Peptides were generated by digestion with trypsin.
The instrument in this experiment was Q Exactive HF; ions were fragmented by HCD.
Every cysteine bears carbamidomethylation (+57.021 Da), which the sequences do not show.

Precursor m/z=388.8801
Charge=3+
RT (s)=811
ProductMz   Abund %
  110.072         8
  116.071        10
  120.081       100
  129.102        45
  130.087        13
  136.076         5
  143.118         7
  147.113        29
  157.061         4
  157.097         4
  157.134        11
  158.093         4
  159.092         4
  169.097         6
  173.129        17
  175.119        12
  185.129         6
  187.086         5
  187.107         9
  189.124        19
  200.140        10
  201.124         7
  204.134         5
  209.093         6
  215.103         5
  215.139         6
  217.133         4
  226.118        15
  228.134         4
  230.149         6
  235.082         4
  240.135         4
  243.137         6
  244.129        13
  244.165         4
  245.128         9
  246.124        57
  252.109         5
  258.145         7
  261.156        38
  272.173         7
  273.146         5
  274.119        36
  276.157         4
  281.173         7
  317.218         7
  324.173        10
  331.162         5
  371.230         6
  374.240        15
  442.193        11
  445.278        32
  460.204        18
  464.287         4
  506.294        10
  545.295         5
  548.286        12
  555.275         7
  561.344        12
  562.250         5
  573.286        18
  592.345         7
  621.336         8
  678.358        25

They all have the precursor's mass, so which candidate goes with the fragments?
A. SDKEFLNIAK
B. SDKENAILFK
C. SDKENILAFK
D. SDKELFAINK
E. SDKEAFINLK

Candidate D, SDKELFAINK. b and y ions matched: 4 for A, 4 for B, 3 for C, 8 for D and 5 for E.

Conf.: firm
Assignments:
mz,ion
147.113,y1
261.156,y2
374.240,y3
445.278,y4
592.345,y5
331.162,b3
460.204,b4
573.286,b5
129.102,y1-H2O
130.087,y1-NH3
244.129,y2-NH3
442.193,b4-H2O
555.275,b5-H2O
545.295,a5
371.230,int. KEL
120.081,immonium F